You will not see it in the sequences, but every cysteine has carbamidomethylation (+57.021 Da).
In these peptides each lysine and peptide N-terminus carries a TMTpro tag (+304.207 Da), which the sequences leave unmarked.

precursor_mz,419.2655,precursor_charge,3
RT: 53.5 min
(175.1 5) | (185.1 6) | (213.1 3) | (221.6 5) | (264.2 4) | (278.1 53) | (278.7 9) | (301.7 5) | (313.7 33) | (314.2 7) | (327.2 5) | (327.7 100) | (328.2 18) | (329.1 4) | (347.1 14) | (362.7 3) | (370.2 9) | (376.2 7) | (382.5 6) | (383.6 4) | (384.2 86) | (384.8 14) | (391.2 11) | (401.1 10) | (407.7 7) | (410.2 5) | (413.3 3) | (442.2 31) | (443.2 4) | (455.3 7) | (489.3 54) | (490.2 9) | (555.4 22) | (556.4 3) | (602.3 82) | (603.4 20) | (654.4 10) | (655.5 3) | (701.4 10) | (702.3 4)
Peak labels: 175.1 (y1) | 347.1 (y3) | 489.3 (y5) | 602.3 (y6) | 301.7 (y6++) | 701.4 (y7) | 407.7 (y8++) | 442.2 (b1) | 555.4 (b2) | 278.1 (b2++) | 654.4 (b3) | 327.7 (b3++) | 384.2 (b4++) | 455.3 (b6++) | 443.2 (b1 iso1) | 490.2 (y5 iso1) | 556.4 (b2 iso1) | 603.4 (y6 iso1) | 655.5 (b3 iso1) | 702.3 (y7 iso1)
Shortlist: {"HLVLAAATR": "99%"}
Elemental formula: C50[13C]7H99N15[15N]2O14 | Precursor error: +1.1 ppm | Intensity explained: 76% | Backbone bonds with an ion: 6 of 8 | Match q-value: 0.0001 | Source protein: Phenazine biosynthesis protein PhzF like (KY5_2291, A0A291Q6G4) | Residues whose order the peaks leave open: A7-T8

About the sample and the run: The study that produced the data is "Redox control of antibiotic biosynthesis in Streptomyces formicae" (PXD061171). Species: Streptomyces formicae. Recorded for this sample: material: whole-cell biomass; medium: SFM agar; time: 5 days growth. The protease used was trypsin. The mass spectrometer used was Orbitrap Eclipse, with CID as the fragmentation method. Fragment tolerance: 0.5 m/z.